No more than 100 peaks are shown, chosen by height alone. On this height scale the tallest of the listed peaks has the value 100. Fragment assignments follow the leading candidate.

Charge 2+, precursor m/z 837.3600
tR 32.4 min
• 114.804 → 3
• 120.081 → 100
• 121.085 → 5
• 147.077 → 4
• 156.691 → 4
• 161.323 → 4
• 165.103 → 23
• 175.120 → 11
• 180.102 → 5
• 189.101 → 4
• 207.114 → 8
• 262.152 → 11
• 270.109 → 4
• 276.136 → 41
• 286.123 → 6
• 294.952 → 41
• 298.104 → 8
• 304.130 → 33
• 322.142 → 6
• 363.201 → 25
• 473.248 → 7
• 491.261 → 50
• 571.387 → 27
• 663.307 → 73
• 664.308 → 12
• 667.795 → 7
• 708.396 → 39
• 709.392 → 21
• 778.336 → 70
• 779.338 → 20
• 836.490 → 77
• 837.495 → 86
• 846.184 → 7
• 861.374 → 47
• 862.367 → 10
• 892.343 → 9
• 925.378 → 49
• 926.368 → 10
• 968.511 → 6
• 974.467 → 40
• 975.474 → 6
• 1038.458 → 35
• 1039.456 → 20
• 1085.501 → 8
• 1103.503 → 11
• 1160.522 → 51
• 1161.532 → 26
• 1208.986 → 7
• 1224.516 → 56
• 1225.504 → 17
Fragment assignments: 120.081 imm(F) | 663.307 y6 | 778.336 y7 | 1224.516 y11 | 1160.522 y11-CH4SO | 491.261 y4 | 925.378 y8 | 861.374 y8-CH4SO | 276.136 internal FQ | 1038.458 y9 | 304.130 b3-H2O | 1161.532 y11-CH4SO isotope | 363.201 y3 | 779.338 y7 isotope | 1039.456 y9 isotope | 664.308 y6 isotope | 175.120 y1 | 262.152 y2 | 1103.503 y10-CH4SO | 667.795 y12-H2O++ | 473.248 y4-H2O | 322.142 b3 | 121.085 imm(F) isotope | 147.077 a2
Leading candidate: SSFQGELM[+15.9949]DGDQTSR [99%]
PTMs: oxidation on M8 | Theoretical neutral mass: 1672.6999 Da | Source protein: E3 ubiquitin-protein ligase RNF34 (RNF34, Q969K3) | Protein positions: 191-205 | Organism: Homo sapiens | Precursor neutral mass: 1672.705 Da | Residues whose order the peaks leave open: S1-F3, G5-E6, G10-D11

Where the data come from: Sample from Homo sapiens. Which fragmentation method? HCD.